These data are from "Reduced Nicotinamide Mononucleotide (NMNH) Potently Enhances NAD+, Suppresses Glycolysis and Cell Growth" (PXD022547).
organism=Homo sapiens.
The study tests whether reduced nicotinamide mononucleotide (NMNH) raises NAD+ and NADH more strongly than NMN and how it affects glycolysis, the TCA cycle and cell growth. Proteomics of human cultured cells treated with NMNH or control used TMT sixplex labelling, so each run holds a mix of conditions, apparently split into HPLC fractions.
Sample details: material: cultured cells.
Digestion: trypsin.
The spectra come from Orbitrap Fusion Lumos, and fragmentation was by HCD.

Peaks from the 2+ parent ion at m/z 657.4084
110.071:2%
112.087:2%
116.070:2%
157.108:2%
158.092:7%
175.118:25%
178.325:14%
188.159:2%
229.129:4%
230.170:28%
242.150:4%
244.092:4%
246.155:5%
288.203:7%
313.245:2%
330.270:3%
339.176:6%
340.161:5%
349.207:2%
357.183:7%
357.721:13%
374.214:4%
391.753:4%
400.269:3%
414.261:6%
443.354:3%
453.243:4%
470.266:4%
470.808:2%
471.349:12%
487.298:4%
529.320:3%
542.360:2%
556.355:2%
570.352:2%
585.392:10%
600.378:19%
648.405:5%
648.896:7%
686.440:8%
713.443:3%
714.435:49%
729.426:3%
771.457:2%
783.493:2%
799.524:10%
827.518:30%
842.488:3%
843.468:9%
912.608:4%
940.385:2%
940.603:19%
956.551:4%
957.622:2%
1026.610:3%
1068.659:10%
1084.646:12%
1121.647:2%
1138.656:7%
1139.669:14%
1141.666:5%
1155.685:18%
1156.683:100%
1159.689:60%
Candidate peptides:
#1 K(tmt)LNEILQAR	0.85
#2 (tmt)-KLNEILQAR	0.15
Modifications: a TMT 6/10/11-plex tag on K1
Chemical formula: C55[13C]4H105N16[15N]O16
Theoretical neutral mass: 1312.8030 Da
Precursor error: -0.6 ppm
Intensity explained: 51%
Cleavages seen: 8 of 8
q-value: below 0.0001
Identified fragments (best match): immonium R-NH3 (112.087), y(1)-H2O (157.108), y(1)-NH3 (158.092), y(1) (175.118), y(2)-NH3 (229.129), intact tag (230.170), int(LQ) (242.150), int(NE) (244.092), y(2) (246.155), a(1) (330.270), b(4)-NH3++ (349.207), b(4)++ (357.721), y(3) (374.214), b(5)++ (414.261), a(2) (443.354), b(6)++ (470.808), b(2) (471.349), y(4) (487.298), b(8)++ (570.352), b(3) (585.392), y(5) (600.378), precursor-H2O++ (648.405), precursor-NH3++ (648.896), a(4) (686.440), b(4) (714.435), y(6) (729.426), a(5) (799.524), b(5) (827.518), y(7) (843.468), a(6) (912.608), b(6) (940.603), y(8) (956.551), b(7) (1068.659)